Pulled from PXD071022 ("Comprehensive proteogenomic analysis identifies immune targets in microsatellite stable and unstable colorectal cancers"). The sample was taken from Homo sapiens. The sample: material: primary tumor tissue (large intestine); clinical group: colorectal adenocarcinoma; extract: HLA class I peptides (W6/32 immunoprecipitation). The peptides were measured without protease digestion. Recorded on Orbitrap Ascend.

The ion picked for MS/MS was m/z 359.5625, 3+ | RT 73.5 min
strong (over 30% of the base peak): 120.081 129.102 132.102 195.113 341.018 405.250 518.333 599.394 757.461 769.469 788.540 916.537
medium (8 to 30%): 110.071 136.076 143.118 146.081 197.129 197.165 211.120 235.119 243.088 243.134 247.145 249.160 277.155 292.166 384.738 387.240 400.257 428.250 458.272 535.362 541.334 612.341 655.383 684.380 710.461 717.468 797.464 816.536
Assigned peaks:
y1 +L 132.10
b2 +KY 292.17
b3 +L 405.25
b4 +L 518.33
b7 +KVA 816.54
y2-H2O 243.13
y5-H2O 541.33
b3-H2O 387.24
b7-NH3^2+ 400.26
a7 788.54
int(KVAE) 428.25
imm Y 136.08
Suggested sequence: KYLLKVAEL (prob. 0.98)
Chemical formula: C52H89N11O13
Bonds covered: 5 of 8
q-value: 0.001
Organism: Homo sapiens
Precursor neutral mass: 1075.666 Da
Order taken from the database: K1-Y2, K5-A7